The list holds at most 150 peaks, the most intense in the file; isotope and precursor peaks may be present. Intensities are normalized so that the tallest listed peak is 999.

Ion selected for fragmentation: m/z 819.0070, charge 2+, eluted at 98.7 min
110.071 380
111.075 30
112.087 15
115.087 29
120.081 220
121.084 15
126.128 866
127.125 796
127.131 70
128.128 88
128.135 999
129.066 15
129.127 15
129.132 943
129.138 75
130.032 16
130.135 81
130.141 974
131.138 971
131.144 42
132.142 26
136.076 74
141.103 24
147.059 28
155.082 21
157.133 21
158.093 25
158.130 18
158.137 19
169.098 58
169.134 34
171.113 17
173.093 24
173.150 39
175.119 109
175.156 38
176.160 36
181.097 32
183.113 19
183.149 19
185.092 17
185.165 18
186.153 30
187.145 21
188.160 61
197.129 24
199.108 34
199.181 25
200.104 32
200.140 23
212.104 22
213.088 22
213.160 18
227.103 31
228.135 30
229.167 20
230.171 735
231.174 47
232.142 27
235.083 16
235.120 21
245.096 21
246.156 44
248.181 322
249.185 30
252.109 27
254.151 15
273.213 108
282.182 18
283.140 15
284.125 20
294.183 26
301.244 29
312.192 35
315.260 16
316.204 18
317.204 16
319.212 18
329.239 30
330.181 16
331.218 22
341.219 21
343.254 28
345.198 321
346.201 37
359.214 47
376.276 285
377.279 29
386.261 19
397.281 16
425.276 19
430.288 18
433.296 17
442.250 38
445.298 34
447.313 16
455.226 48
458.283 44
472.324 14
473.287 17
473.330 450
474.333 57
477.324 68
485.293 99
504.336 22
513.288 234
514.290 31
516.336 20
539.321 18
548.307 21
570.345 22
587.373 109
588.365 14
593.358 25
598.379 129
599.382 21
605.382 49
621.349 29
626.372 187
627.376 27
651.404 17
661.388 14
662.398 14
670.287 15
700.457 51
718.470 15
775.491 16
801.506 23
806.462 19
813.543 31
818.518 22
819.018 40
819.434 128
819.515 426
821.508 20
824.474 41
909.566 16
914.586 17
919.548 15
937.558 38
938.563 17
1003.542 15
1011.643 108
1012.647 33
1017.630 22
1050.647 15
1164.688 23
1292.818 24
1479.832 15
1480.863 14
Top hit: [TMT6plex]-DPALPTLLNPK[TMT6plex], very strong, 99%
Modifications: a TMT 6/10/11-plex tag on the N-terminus and a TMT 6/10/11-plex tag on K11
Molecular formula: C70[13C]8H131N15[15N]2O20
Calculated monoisotopic mass: 1635.9965 Da
Mass error: +1.8 ppm
Share of listed intensity explained: 70%
Backbone bonds with an ion: 10 of 10
Protein: Mannosyl-oligosaccharide glucosidase (MOGS, Q13724)
Protein's organism: Homo sapiens
Measured neutral mass: 1635.999 Da
Order taken from the database: none
Labelled peaks: 376.276 y1, 473.330 y2, 587.373 y3, 700.457 y4, 813.543 y5, 914.586 y6, 1011.643 y7, 1292.818 y10, 345.198 b1, 442.250 b2, 513.288 b3, 626.372 b4, 824.474 b6, 937.558 b7, 1050.647 b8, 1164.688 b9, 570.345 y3-NH3, 806.462 b6-H2O, 919.548 b7-H2O, 485.293 a3, 598.379 a4, 909.566 a7, 282.182 internal PAL, 294.183 internal LPT-H2O, 312.192 internal LPT, 341.219 internal LLN, 425.276 internal LPTL, 539.321 internal PTLLN, 230.171 cleaved tag, 126.128 reporter, 127.125 reporter, 127.131 reporter, 128.128 reporter, 128.135 reporter, 129.127 reporter, 129.132 reporter, 129.138 reporter, 130.135 reporter, 130.141 reporter, 131.138 reporter, 131.144 reporter, 132.142 reporter+i, 231.174 cleaved tag+i, 346.201 b1+i, 377.279 y1+i, 474.333 y2+i, 514.290 b3+i, 599.382 a4+i, 627.376 b4+i, 938.563 b7+i, 1012.647 y7+i

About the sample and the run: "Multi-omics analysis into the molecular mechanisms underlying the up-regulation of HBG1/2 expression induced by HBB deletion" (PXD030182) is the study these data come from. The sample was sourced from Homo sapiens. Cleaved with trypsin. For these measurements the instrument was LTQ Orbitrap and fragmentation was done by HCD.